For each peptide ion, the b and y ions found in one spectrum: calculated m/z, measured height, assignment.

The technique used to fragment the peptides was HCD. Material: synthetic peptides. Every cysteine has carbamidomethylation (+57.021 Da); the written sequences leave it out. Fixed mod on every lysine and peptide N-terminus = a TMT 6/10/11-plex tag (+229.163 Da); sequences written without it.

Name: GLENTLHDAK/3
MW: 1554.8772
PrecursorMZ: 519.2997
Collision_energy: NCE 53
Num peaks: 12
287.192 99 b1
350.203 5 y4^2
376.276 39 y1
400.276 93 b2
447.313 70 y2
529.318 100 b3
562.340 34 y3
643.361 77 b4
699.399 9 y4
744.409 12 b5
812.483 2 y5
857.493 1 b6

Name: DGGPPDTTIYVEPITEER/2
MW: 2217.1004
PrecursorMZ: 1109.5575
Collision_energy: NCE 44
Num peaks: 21
175.119 74 y1
304.162 50 y2
345.197 78 b1
402.219 51 b2
433.204 7 y3
459.240 100 b3
534.252 11 y4
556.293 31 b4
647.336 3 y5
744.389 63 y6
768.373 59 b6
869.420 16 b7
873.431 7 y7
970.468 27 b8
972.500 9 y8
1083.552 13 b9
1135.563 12 y9
1246.615 7 b10
1248.647 5 y10
1349.695 4 y11
1450.742 8 y12

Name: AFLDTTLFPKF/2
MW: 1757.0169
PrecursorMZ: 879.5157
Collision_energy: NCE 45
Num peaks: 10
301.207 100 b1
448.276 70 b2
523.344 13 y2
561.360 27 b3
620.397 69 y3
676.387 100 b4
767.465 18 y4
777.434 31 b5
878.482 33 b6
991.566 6 b7

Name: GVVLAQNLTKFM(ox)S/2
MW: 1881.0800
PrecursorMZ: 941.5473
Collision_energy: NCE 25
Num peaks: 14
386.260 40 b2
485.328 60 b3
598.413 60 b4
669.450 40 b5
741.974 100 b10^2
797.508 20 b6
815.508 80 b11^2
889.026 100 b12^2
1024.635 20 b8
1085.586 40 y7
1213.645 40 y8
1284.682 40 y9
1397.766 40 y10
1496.834 20 y11

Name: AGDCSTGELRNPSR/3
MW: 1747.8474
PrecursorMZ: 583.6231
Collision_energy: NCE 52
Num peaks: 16
175.119 69 y1
262.151 6 y2
301.207 21 b1
358.229 31 b2
359.204 31 y3
371.720 9 y6^2
464.752 1 y8^2
473.247 100 y4
515.275 1 y9^2
633.286 11 b4
638.811 2 b10^2
720.318 3 b5
821.366 2 b6
878.388 3 b7
1007.430 2 b8
1120.514 1 b9

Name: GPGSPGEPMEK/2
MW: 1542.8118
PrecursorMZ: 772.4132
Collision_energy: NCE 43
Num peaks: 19
287.192 56 b1
376.276 53 y1
384.244 6 b2
441.266 30 b3
505.318 27 y2
528.298 55 b4
636.359 8 y3
682.372 16 b6
733.412 100 y4
811.415 34 b7
862.454 6 y5
908.468 3 b8
919.476 7 y6
1016.528 26 y7
1039.508 2 b9
1103.560 2 y8
1160.582 2 y9
1168.551 2 b10
1257.635 3 y10

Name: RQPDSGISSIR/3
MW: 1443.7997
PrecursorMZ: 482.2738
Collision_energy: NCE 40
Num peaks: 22
175.119 57 y1
193.639 15 b1^2
257.669 11 b2^2
288.203 5 y2
306.195 5 b3^2
363.708 100 b4^2
375.235 11 y3
386.271 19 b1
407.224 3 b5^2
435.735 22 b6^2
462.267 60 y4
492.277 17 b7^2
535.793 27 b8^2
575.351 13 y5
579.309 22 b9^2
632.373 23 y6
635.851 6 b10^2
719.405 63 y7
834.432 13 y8
870.463 7 b6
931.484 12 y9
1157.611 3 b9

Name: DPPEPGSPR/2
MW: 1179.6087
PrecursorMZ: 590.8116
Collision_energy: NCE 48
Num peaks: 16
175.119 15 y1
257.143 2 y5^2
272.172 18 y2
345.197 100 b1
359.204 3 y3
370.190 1 y7^2
416.225 3 y4
418.717 2 y8^2
442.250 17 b2
513.278 68 y5
539.303 2 b3
642.321 3 y6
668.345 14 b4
739.373 8 y7
822.419 2 b6
836.426 48 y8